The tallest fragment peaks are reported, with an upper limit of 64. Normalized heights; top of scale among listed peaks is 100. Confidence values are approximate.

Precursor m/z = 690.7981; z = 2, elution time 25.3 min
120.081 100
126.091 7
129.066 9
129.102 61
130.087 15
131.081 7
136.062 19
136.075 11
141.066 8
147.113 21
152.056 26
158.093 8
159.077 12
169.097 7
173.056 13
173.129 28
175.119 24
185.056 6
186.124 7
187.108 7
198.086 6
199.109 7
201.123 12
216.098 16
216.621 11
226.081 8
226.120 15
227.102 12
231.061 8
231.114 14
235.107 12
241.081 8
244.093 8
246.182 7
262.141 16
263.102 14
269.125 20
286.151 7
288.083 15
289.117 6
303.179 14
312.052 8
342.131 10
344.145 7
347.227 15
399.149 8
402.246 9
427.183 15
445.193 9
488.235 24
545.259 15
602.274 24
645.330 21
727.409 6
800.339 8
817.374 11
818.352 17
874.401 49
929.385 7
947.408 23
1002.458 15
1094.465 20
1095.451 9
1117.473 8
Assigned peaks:
y1: 147.113
y2: 262.141
y4: 488.235
y5: 545.259
y6: 602.274
y8: 818.352
y10: 1094.465
b2: 159.077
y1-H2O: 129.102
y1-NH3: 130.087
y8-H2O: 800.339
y9-H2O: 929.385
b2-H2O: 141.066
b3-H2O: 269.125
a2: 131.081
PED internal: 342.131
GPED internal: 399.149
Imm-F: 120.081
Putative peptide: ASQFEESGGPEDK
Conf.: 99%
Mods: none
Formula: C57H85N15O25
Intensity explained: 40%
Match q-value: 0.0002
Residues the ladder does not order: A1-S2, F4-E5, E6-S7, P10-E11

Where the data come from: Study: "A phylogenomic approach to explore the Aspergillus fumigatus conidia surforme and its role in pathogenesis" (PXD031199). Sample details: material: conidial surface peptides (trypsin shaving); medium: potato dextrose agar. Digestion was done with trypsin. Spectrometer: Q Exactive HF.